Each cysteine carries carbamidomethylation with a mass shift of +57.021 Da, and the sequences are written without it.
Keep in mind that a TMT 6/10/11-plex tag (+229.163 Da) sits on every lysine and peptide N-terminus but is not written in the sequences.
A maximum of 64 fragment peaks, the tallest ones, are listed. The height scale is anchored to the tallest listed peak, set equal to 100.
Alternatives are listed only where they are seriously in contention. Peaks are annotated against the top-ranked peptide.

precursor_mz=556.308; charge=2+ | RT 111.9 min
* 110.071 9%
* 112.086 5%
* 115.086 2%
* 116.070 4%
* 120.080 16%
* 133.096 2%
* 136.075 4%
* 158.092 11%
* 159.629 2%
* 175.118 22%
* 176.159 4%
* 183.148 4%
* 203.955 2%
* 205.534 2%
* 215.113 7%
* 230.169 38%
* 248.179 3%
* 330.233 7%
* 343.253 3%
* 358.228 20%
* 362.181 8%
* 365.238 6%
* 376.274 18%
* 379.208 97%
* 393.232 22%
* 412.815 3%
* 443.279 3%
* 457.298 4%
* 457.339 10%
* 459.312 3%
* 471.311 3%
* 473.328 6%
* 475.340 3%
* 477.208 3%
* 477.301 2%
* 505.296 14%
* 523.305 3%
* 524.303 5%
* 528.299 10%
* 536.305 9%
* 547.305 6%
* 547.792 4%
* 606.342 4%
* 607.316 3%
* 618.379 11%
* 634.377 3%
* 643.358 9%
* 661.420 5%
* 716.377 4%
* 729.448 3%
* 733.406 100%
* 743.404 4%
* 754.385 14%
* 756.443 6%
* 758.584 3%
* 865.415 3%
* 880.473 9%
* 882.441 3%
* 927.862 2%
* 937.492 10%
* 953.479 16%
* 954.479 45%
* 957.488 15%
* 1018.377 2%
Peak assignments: y1 +R at 175.118, y3 +FG at 379.208, y5 +LD at 607.316, y6 +F at 754.385, b1 +Q at 358.228, b2 +F at 505.296, b3 +L at 618.379, b4 +D at 733.406, b5 +F at 880.473, b6 +G at 937.492, y1-NH3 at 158.092, y2-NH3 at 215.113, y3-NH3 at 362.181, y4-NH3 at 477.208, b4-NH3 at 716.377, a1 at 330.233, a2 at 477.301, precursor-H2O++ at 547.305, precursor-NH3++ at 547.792, imm(R-NH3) at 112.086, imm(F) at 120.080, cleaved tag at 230.169
Best hit: QFLDFGR
Probability correct: 99%
Other contenders: none
Modified residues: only the fixed ones; Calculated mass: 1110.6025 Da; Intensity explained: 60%; Cleavages seen: 6 of 6; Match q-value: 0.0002; Source protein: Protein-serine/threonine kinase (PDK3, A0ABI7YB08); Protein positions: 31-37; Species: Felis catus; Order taken from the database: none

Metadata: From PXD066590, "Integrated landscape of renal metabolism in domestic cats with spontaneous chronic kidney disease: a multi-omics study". Derived from Felis catus. Experimental condition: material: kidney cortex. Proteins were digested with trypsin. Tandem mass spectra were obtained on Orbitrap Fusion Lumos.